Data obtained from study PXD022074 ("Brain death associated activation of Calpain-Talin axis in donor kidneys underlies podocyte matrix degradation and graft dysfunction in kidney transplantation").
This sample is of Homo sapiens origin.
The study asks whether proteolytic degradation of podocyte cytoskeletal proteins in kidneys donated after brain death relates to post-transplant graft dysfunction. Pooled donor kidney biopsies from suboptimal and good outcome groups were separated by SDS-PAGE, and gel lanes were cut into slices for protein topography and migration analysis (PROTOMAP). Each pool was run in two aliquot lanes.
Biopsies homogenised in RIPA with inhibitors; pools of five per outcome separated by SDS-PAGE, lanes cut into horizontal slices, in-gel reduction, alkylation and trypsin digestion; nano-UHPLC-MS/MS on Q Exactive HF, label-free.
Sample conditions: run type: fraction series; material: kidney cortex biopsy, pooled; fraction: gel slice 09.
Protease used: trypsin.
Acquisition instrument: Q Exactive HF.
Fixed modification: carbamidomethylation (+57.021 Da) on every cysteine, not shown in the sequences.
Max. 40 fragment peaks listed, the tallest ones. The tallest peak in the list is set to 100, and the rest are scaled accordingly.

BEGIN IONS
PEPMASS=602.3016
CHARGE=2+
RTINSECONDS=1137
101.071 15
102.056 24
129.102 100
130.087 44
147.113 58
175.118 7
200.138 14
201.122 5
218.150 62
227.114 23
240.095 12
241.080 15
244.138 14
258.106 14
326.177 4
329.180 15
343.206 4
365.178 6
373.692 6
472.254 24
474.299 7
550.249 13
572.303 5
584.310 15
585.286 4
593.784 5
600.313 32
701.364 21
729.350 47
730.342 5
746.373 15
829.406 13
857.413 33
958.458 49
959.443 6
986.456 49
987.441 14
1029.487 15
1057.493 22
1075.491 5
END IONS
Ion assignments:
| m/z | ion |
|---|---|
| 101.07 | Q immonium |
| 102.06 | E immonium |
| 129.10 | y1-H2O |
| 130.09 | y1-NH3 |
| 147.11 | y1 |
| 200.14 | y2-H2O |
| 201.12 | y2-NH3 |
| 218.15 | y2 |
| 227.11 | b2-NH3 |
| 244.14 | b2 |
| 326.18 | b3-NH3 |
| 329.18 | y3-H2O |
| 343.21 | b3 |
| 365.18 | b6(2+) |
| 472.25 | b4 |
| 593.78 | p-NH3(2+) |
| 600.31 | b5 |
| 729.35 | b6 |
| 857.41 | b7 |
| 958.46 | a8 |
| 986.46 | b8 |
| 1057.49 | b9 |
Best match: SRVEQEQEAK - 99%
Modified residues: none | Theoretical neutral mass: 1202.5891 Da | Species: Homo sapiens | Neutral mass: 1202.589 Da | Order not fixed by the main ion series: S1-R2